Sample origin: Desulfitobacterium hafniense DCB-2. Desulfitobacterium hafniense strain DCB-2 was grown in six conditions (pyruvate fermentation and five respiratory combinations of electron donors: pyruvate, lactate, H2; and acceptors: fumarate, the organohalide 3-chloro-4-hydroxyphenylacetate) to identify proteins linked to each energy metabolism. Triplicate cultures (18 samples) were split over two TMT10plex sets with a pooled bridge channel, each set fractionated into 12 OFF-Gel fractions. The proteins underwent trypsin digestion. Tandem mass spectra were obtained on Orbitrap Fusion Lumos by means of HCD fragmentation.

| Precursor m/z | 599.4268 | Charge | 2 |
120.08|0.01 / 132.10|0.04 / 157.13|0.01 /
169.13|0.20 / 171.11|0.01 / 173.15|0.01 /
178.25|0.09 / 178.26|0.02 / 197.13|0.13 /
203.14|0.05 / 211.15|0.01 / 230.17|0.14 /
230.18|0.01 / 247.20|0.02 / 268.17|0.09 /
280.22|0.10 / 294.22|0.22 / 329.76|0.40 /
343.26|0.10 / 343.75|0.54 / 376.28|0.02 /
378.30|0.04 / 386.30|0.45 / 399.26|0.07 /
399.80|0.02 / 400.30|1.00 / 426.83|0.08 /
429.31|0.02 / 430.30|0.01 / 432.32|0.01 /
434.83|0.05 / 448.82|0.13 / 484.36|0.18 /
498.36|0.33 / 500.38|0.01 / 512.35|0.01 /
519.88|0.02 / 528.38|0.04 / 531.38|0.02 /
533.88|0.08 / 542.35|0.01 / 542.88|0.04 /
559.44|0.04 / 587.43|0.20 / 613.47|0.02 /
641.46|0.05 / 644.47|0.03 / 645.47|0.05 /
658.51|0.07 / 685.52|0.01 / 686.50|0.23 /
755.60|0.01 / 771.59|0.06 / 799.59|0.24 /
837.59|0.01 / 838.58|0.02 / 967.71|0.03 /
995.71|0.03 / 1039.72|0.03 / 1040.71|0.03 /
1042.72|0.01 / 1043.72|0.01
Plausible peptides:
- (+229.16)-K(+229.16)VIPVAL (prob. 50%)
- (+229.16)-K(+229.16)VIPVAI (prob. 50%)
The I/L forms fit the peaks equally well.
Precursor neutral mass: 1196.839 Da
Annotated peaks (first sequence): y1 (132.10) | y2 (203.14) | intact tag (230.17) | int PVA (268.17) | y4 (399.26) | b4 2+ (448.82) | b5 2+ (498.36) | y5 (512.35) | b6 2+ (533.88) | a1 (559.44) | b1 (587.43) | a2 (658.51) | b2 (686.50) | a3 (771.59) | b3 (799.59) | a5 (967.71) | b5 (995.71)